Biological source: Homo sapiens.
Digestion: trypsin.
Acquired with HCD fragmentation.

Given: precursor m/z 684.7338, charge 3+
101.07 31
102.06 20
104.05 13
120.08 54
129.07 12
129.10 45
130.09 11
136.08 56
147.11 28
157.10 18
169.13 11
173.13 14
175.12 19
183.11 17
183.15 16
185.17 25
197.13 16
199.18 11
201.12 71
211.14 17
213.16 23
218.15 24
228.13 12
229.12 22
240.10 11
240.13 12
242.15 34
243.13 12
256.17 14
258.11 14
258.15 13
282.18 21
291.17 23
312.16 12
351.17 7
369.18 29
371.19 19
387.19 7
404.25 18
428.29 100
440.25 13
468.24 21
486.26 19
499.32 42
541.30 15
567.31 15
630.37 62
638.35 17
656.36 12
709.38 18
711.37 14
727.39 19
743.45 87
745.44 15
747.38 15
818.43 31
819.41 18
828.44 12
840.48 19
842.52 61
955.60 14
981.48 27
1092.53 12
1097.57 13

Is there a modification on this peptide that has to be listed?
No modifications to list.

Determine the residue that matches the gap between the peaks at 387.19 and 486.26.
The spacing comes out at 99.07. That corresponds to valine (V), residue mass 99.07.

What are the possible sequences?
EVTGVVAALEQLVLMAPLAK, very strong, 99%

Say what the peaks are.
101.07	immonium Q
102.06	a1
104.05	immonium M
129.10	y1-H2O
130.09	y1-NH3
147.11	y1
157.10	GV internal
183.15	PL-CO internal
185.17	LV-CO internal
201.12	a2
211.14	PL internal
213.16	LV internal
218.15	y2
229.12	b2
240.10	EQ-H2O internal
240.13	VTG-H2O internal
242.15	QL internal
243.13	LE internal
256.17	GVV internal
258.11	EQ internal
258.15	VTG internal
282.18	APL internal
312.16	b3-H2O
369.18	b4-H2O
371.19	LEQ internal
387.19	b4
428.29	y4
468.24	b5-H2O
486.26	b5
499.32	y5
567.31	b6-H2O
630.37	y6
638.35	b7-H2O
656.36	b7
709.38	b8-H2O
727.39	b8
743.45	y7
840.48	b9
842.52	y8
955.60	y9
1097.57	b11

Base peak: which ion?
m/z 428.29 is y4: the last 4 residues (PLAK), charge 1+.

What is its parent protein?
E3 ubiquitin-protein ligase RNF10 (RNF10, Q8N5U6), residues 391 to 410.

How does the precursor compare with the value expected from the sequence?
Against the calculated m/z of 684.7306, the error is +4.6 ppm.